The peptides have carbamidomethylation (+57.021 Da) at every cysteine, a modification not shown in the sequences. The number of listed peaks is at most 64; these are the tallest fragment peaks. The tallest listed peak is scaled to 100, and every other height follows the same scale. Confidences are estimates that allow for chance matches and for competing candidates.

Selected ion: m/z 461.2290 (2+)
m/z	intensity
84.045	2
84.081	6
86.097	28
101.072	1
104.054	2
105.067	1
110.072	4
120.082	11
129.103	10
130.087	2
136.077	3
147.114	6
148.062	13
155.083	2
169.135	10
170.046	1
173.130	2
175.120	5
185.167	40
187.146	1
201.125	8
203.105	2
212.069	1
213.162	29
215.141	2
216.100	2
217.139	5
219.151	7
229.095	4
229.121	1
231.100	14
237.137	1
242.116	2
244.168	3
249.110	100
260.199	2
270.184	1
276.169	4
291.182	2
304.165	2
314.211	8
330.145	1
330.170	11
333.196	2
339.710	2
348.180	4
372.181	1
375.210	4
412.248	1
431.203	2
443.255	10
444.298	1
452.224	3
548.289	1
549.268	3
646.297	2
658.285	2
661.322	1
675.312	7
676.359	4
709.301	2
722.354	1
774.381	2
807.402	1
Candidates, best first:
1. FVNQEER (medium, 70%)
Neutral mass: 920.443 Da
Peak annotations:
- 120.082: F immonium
- 675.312: y5
- 219.151: a2
- 175.120: y1
- 452.224: precursor-H2O(2+)
- 84.045: E-H2O immonium
- 333.196: a3
- 774.381: y6
- 304.165: y2
- 658.285: y5-NH3
- 101.072: Q immonium

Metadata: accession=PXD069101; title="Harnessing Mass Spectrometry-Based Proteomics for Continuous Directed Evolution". Biological source: Saccharomyces cerevisiae. Conditions of this sample: method: nano C18 LC, Orbitrap Fusion DDA, label-free. The digest was prepared with trypsin. The experiment used HCD for fragmentation.